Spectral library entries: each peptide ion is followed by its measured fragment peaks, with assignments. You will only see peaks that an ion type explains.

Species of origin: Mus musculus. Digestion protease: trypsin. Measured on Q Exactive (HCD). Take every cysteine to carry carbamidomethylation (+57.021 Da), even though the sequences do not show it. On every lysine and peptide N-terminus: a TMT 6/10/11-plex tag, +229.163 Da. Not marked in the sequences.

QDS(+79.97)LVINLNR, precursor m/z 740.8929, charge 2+
> 158.093   6 (y1-NH3)
> 175.119   27 (y1)
> 230.171   100 (tag ion)
> 272.135   10 (y2-NH3)
> 330.235   7 (a1)
> 358.230   12 (b1)
> 473.257   20 (b2)
> 499.264   4 (y4-NH3)
> 516.292   6 (y4)
> 542.278   15 (b3-H3PO4)
> 629.373   6 (y5)
> 655.363   15 (b4-H3PO4)
> 691.902   19 (precursor-H3PO4^2)
> 728.443   5 (y6)
> 754.432   15 (b5-H3PO4)
> 841.528   5 (y7)
> 852.411   4 (b5)
> 910.546   9 (y8-H3PO4)
> 981.559   6 (b7-H3PO4)
> 1025.577   6 (y9-H3PO4)
How sure: 0.99

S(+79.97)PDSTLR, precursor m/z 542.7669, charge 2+
> 157.109   5 (y1-H2O)
> 158.093   30 (y1-NH3)
> 175.119   91 (y1)
> 230.171   100 (tag ion)
> 271.177   17 (y2-NH3)
> 288.204   47 (y2)
> 300.119   5 (int PDS)
> 369.174   5 (a1)
> 389.252   4 (y3)
> 397.169   16 (b1)
> 458.273   6 (y4-H2O)
> 476.284   65 (y4)
> 493.777   19 (precursor-H3PO4^2)
> 511.273   8 (b3-H3PO4)
> 574.284   5 (y5-NH3)
> 591.312   7 (y5)
> 598.305   6 (b4-H3PO4)
> 609.250   9 (b3)
> 688.364   24 (y6)
> 699.351   11 (b5-H3PO4)
How sure: 0.99

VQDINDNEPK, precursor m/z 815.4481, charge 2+
> 230.171   100 (tag ion)
> 244.093   4 (int QD)
> 301.244   23 (a1)
> 329.239   22 (b1)
> 376.276   15 (y1)
> 429.305   2 (a2)
> 457.298   10 (b2)
> 473.330   65 (y2)
> 572.325   54 (b3)
> 584.361   7 (y3-H2O)
> 602.372   2 (y3)
> 657.413   3 (a4)
> 685.409   8 (b4)
> 699.387   2 (y4-NH3)
> 716.415   12 (y4)
> 799.452   6 (b5)
> 806.934   3 (precursor-NH3^2)
> 831.445   3 (y5)
> 897.453   3 (b6-NH3)
> 914.479   20 (b6)
> 945.484   5 (y6)
> 1000.524   2 (a7)
> 1028.524   8 (b7)
> 1058.570   4 (y7)
> 1129.573   4 (a8)
> 1140.540   4 (b8-NH3)
> 1157.567   8 (b8)
> 1301.651   2 (y9)
How sure: 0.99

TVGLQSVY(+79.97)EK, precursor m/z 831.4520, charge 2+
> 136.076   2 (immonium Y)
> 230.171   100 (tag ion)
> 303.224   12 (a1)
> 331.219   24 (b1)
> 376.276   34 (y1)
> 402.292   5 (a2)
> 412.277   2 (b2-H2O)
> 430.287   9 (b2)
> 487.309   14 (b3)
> 505.320   6 (y2)
> 572.398   6 (a4)
> 600.393   8 (b4)
> 728.452   7 (b5)
> 748.349   6 (y3)
> 797.473   2 (b6-H2O)
> 815.484   6 (b6)
> 847.417   2 (y4)
> 896.539   3 (b7-H2O)
> 914.554   2 (b7)
> 934.448   4 (y5)
> 1045.476   3 (y6-NH3)
How sure: 0.99